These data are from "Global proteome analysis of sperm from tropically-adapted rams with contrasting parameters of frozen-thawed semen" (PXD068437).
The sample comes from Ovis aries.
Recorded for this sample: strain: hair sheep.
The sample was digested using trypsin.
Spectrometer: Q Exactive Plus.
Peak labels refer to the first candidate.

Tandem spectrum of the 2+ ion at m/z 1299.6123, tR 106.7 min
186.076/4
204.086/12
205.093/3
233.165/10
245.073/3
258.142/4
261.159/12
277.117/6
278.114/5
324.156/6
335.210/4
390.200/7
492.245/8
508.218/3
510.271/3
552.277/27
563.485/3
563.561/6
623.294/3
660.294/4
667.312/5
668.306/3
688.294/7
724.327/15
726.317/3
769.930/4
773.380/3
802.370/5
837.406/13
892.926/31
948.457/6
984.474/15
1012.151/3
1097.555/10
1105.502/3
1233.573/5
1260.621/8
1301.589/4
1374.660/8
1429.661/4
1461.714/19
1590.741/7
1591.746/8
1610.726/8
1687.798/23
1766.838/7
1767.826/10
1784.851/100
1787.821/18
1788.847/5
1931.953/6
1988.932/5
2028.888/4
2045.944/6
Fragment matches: 1784.851 = y15, 892.926 = y15^2, 552.277 = y4, 1687.798 = y14, 1461.714 = y12, 984.474 = y8, 724.327 = y6, 837.406 = y7, 261.159 = b2, 1767.826 = y15-17, 233.165 = a2, 1097.555 = y9, 1374.660 = y11, 1260.621 = y10, 1591.746 = y13 isotope, 1766.838 = y15-18, 1590.741 = y13, 390.200 = b3, 688.294 = int(PPESNY), 2045.944 = y18, 324.156 = int(PPE), 277.117 = int(FE), 667.312 = b6, 1988.932 = y17, 278.114 = int(NY)
Sequence: LFEYGGFPPESNYLFLGDYVDR
Confidence: very strong, 99%
Mass error: -0.5 ppm
Intensity explained: 72%
Backbone bonds with an ion: 16 of 21
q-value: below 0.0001
Precursor neutral mass: 2597.210 Da